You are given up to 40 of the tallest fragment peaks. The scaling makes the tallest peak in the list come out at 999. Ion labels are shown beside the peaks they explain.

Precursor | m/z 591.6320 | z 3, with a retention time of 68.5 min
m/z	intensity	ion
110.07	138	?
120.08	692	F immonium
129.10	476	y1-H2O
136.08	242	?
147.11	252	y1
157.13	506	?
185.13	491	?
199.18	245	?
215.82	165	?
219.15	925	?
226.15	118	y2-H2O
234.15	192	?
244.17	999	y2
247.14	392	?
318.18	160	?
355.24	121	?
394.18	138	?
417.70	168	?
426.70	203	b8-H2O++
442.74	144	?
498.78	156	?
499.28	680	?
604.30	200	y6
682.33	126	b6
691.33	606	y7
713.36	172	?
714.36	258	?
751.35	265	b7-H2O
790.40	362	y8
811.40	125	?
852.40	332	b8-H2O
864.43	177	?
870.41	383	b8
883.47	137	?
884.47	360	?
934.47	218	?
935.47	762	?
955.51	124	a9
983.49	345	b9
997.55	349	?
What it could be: {"RFSFSGSTLVSSSADPK": "90%"}
Molecular formula: C77H121N21O27; Monoisotopic mass: 1771.8741 Da; Precursor error: +0.1 ppm; Cleavages seen: 7 of 16; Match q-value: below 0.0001; Protein: Neutral alpha-glucosidase AB (Ganab, Q8BHN3); Position in protein: 864-880

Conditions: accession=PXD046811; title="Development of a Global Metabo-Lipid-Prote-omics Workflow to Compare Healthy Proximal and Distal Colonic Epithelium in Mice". Sample: Mus musculus. Sample conditions: genotype: wild type; health: healthy. The protein sample was treated with trypsin for digestion. MS instrument: Q Exactive HF-X | fragmentation: HCD.